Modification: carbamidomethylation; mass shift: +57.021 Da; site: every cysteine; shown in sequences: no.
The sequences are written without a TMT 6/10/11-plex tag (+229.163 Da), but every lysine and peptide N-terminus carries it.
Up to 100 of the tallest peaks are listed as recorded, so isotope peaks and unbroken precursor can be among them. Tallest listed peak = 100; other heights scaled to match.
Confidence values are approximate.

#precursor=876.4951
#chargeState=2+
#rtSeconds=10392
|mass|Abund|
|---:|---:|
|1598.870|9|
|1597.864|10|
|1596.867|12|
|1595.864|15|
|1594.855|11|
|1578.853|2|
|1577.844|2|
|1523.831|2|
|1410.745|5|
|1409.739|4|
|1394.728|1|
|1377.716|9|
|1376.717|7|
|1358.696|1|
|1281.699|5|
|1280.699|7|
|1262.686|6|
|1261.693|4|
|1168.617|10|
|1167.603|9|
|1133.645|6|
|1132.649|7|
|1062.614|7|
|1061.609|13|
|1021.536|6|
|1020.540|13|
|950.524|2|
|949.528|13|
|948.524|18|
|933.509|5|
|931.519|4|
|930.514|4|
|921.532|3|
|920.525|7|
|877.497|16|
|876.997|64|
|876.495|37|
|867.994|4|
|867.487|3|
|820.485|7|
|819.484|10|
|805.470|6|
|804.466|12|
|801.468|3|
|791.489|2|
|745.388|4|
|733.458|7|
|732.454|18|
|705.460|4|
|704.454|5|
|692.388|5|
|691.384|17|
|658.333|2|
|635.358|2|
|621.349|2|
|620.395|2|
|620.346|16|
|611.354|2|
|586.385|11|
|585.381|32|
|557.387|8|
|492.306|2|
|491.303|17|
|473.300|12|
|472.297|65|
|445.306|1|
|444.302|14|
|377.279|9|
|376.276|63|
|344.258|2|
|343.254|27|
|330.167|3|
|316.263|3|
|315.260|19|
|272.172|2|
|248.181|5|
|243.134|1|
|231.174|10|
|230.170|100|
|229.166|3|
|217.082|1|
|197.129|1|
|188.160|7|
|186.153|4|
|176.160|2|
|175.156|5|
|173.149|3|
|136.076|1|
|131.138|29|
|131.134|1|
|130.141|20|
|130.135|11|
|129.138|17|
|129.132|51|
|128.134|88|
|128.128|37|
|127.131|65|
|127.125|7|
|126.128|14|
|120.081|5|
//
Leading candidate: LELFSELAEDK [0.99]
Modifications: only the fixed ones; Matched intensity: 91%; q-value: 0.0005; From protein: Heat shock protein HSP 90-beta (HSP90AB1, P08238); Position in protein: 413-423; Species: Homo sapiens; Precursor neutral mass: 1750.976 Da
Fragment ions: 376.276 [y1], 491.303 [y2], 620.346 [y3], 691.384 [y4], 804.466 [y5], 933.509 [y6], 1020.540 [y7], 1167.603 [y8], 1280.699 [y9], 1409.739 [y10], 343.254 [b1], 472.297 [b2], 585.381 [b3], 732.454 [b4], 819.484 [b5], 948.524 [b6], 1061.609 [b7], 1132.649 [b8], 1261.693 [b9], 1376.717 [b10], 1262.686 [y9-H2O], 801.468 [b5-H2O], 930.514 [b6-H2O], 1358.696 [b10-H2O], 315.260 [a1], 444.302 [a2], 557.387 [a3], 704.454 [a4], 791.489 [a5], 920.525 [a6], 867.487 [p-H2O²⁺], 876.495 [p²⁺], 217.082 [internal SE], 243.134 [internal EL], 330.167 [internal SEL], 120.081 [imm. F], 230.170 [cleaved tag], 126.128 [reporter], 127.125 [reporter], 127.131 [reporter], 128.128 [reporter], 128.134 [reporter], 129.132 [reporter], 129.138 [reporter], 130.135 [reporter], 130.141 [reporter], 131.134 [reporter], 131.138 [reporter], 231.174 [cleaved tag M+1], 316.263 [a1 M+1], 344.258 [b1 M+1], 377.279 [y1 M+1], 445.306 [a2 M+1], 473.300 [b2 M+1], 492.306 [y2 M+1], 586.385 [b3 M+1], 621.349 [y3 M+1], 692.388 [y4 M+1], 705.460 [a4 M+1], 733.458 [b4 M+1], 805.470 [y5 M+1], 820.485 [b5 M+1], 867.994 [p-H2O²⁺ M+1], 876.997 [p²⁺ M+1], 877.497 [p²⁺ M+2], 921.532 [a6 M+1], 931.519 [b6-H2O M+1], 949.528 [b6 M+1], 950.524 [b6 M+2], 1021.536 [y7 M+1], 1062.614 [b7 M+1], 1133.645 [b8 M+1], 1168.617 [y8 M+1], 1281.699 [y9 M+1], 1377.716 [b10 M+1], 1410.745 [y10 M+1]

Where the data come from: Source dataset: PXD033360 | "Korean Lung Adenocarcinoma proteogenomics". Sample species: Homo sapiens. Conditions of this sample: material: lung tissue; clinical group: never-smoker lung adenocarcinoma without EGFR or ALK alteration; extract: tryptic peptides, high-pH reversed-phase fraction, global proteome; fraction: 21. The peptides come from proteins digested with trypsin. The peptide ions were fragmented by HCD; the mass spectrometer was Q Exactive.